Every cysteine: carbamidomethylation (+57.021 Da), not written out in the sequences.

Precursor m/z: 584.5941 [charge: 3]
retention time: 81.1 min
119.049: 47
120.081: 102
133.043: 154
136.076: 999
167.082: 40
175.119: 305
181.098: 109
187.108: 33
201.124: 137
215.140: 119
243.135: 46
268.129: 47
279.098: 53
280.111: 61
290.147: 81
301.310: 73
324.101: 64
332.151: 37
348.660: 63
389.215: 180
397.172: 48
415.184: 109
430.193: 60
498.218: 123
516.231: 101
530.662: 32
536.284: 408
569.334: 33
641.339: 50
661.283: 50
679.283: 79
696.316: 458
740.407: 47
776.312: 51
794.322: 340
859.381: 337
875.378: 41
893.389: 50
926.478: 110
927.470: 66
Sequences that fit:
1. PSTETYDVYCFVDR | confident
Modifications: only the fixed ones
Molecular formula: C77H110N18O27S
Calculated monoisotopic mass: 1750.7509 Da
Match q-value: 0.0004
Source protein: Aggrecan core protein (ACAN, P16112)
Taxon: Homo sapiens
Precursor neutral mass: 1750.760 Da
Stretches of unproven order: P1-E4, Y6-D7
Peak assignments:
119.049: 47 n/a
120.081: 102 immonium F
133.043: 154 immonium C(cam)
136.076: 999 immonium Y
167.082: 40 b2-H2O
175.119: 305 y1
181.098: 109 n/a
187.108: 33 n/a
201.124: 137 n/a
215.140: 119 n/a
243.135: 46 n/a
268.129: 47 b3-H2O
279.098: 53 internal YD
280.111: 61 n/a
290.147: 81 y2
301.310: 73 n/a
324.101: 64 internal YC
332.151: 37 n/a
348.660: 63 y5++
389.215: 180 y3
397.172: 48 b4-H2O
415.184: 109 b4
430.193: 60 y6++
498.218: 123 b5-H2O
516.231: 101 b5
530.662: 32 n/a
536.284: 408 y4
569.334: 33 n/a
641.339: 50 n/a
661.283: 50 b6-H2O
679.283: 79 n/a
696.316: 458 y5
740.407: 47 n/a
776.312: 51 b7-H2O
794.322: 340 b7
859.381: 337 y6
875.378: 41 b8-H2O
893.389: 50 b8
926.478: 110 n/a
927.470: 66 n/a

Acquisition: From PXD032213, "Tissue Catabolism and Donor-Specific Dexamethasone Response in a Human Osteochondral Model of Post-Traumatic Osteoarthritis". The sample derives from Homo sapiens. Recorded for this sample: material: articular cartilage; clinical group: normal (Collins grade 0-1); treatment: no treatment; time: 21 days culture; medium: low-glucose phenol red-free DMEM. Proteins were cut into peptides with trypsin. The fragmentation method was HCD, and the measurements were made on Q Exactive HF-X.